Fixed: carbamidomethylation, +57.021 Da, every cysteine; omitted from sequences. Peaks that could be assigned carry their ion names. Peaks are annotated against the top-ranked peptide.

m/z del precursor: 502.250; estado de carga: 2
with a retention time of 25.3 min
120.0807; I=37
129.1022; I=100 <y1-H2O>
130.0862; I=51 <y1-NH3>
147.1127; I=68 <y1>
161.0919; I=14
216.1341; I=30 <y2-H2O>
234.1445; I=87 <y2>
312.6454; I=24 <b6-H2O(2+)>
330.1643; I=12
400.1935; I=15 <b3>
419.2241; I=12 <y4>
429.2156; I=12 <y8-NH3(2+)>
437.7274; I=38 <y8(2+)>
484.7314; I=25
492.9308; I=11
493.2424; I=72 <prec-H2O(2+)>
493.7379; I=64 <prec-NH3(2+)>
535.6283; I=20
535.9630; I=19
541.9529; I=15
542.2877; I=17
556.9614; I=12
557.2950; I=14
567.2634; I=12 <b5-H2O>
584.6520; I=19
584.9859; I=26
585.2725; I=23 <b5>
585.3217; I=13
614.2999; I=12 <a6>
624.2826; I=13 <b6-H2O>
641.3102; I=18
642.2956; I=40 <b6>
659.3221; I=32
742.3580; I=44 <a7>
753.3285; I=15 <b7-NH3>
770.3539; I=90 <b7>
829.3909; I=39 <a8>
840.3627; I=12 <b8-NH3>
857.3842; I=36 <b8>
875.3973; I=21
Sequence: ENRANGQSK
Conf.: secure, 99%
Formula: C38H66N16O16 | Bonds covered: 6 of 8 | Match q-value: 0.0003 | Protein match: Cleavage and polyadenylation specificity factor subunit 6 (LOC113500207, A0A7E5W943) | Protein positions: 119-127 | Protein's organism: Trichoplusia ni | Termini: one end was not made by the enzyme | Residues whose order the peaks leave open: N2-R3, A4-N5

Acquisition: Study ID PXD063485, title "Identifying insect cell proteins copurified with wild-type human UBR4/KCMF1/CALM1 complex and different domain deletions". The sample under study is from Trichoplusia ni. Recorded for this sample: strain: High Five cells; material: purified recombinant human UBR4/KCMF1/CALM1 complex with copurified insect proteins; extract: HisTrap affinity and size-exclusion purification. Digestion protease: trypsin. MS/MS on Orbitrap Exploris 480, fragmentation by HCD.